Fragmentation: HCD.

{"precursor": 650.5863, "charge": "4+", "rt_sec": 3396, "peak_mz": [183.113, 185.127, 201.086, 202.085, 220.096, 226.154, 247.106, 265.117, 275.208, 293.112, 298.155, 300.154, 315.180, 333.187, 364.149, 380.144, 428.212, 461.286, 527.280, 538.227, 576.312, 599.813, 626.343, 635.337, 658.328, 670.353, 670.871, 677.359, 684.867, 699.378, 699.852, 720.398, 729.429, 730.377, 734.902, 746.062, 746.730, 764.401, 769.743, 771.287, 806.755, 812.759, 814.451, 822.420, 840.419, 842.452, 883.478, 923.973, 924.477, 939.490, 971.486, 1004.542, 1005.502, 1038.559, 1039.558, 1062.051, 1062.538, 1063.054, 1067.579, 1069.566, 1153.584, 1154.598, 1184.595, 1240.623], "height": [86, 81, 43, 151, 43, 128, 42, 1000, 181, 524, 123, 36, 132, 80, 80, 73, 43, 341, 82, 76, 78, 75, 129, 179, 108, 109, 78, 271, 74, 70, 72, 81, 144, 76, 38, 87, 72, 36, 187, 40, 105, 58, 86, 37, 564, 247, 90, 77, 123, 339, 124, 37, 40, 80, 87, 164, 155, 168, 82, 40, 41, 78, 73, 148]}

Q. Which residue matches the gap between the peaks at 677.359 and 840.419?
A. The gap is 163.060, which matches tyrosine (Y), residue mass 163.063.

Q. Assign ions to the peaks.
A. 275.21 -> y2 +KK | 461.29 -> y3 +W | 576.31 -> y4 +D | 677.36 -> y5 +T | 840.42 -> y6 +Y | 939.49 -> y7 +V | 1038.56 -> y8 +V | 1153.58 -> y9 +D | 1240.62 -> y10 +S | 1004.54 -> y16 2+ | 1062.05 -> y17 2+ +D | 746.06 -> y18 3+ +L | 769.74 -> y19 3+ +A | 812.76 -> y20 3+ +E | 293.11 -> b2 +YE | 364.15 -> b3 +A | 822.42 -> y6-H2O | 265.12 -> a2 | 185.13 -> int(AL) | 201.09 -> int(EA) | 226.15 -> int(PK) | 300.15 -> int(ALD) | 315.18 -> int(WK) | 380.14 -> int(YTD) | 428.21 -> int(PKSD) | 527.28 -> int(PKSDV) | 1039.56 -> y8 M+1

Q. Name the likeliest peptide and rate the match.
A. YEALDC(+57.02)LRIPKSDVVYTDWKK
Match confidence: 99%

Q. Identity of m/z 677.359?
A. The peak at m/z 677.359 is the ion y5, which here means the last 5 residues (TDWKK), charge 1+.

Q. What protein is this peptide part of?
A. Alpha-1-acid glycoprotein 1 (ORM1, P02763), residues 160 to 180.